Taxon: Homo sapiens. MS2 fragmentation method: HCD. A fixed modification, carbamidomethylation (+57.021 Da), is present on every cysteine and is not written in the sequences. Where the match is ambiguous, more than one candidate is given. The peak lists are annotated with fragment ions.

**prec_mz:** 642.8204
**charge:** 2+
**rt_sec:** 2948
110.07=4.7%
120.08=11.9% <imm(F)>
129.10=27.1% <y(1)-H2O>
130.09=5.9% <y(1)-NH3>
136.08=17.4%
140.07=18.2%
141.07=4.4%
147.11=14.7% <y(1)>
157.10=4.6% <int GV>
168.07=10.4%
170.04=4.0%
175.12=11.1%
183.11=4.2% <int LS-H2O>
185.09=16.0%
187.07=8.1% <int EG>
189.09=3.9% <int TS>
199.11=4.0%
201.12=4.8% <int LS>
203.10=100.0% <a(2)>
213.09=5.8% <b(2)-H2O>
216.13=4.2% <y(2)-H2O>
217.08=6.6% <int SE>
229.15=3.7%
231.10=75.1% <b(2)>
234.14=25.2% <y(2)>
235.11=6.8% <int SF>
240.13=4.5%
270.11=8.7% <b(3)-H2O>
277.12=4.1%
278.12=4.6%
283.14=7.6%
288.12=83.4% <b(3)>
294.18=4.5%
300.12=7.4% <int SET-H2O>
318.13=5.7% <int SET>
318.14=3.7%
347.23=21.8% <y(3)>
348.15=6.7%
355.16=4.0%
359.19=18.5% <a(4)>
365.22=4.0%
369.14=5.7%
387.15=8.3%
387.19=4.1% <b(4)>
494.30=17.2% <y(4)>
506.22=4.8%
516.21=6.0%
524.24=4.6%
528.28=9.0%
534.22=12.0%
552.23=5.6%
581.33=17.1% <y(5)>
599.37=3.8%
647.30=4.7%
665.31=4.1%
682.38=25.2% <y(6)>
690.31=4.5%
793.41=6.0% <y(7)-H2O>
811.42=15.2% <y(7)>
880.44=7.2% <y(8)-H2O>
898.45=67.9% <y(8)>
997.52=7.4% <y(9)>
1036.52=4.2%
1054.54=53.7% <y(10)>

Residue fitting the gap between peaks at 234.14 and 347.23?
The gap comes to 113.09. The residue that fits is leucine or isoleucine (L/I), residue mass 113.08.

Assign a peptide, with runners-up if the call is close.
TEGVSETSFLSK (0.99)

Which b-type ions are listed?
b2, b3 and b4.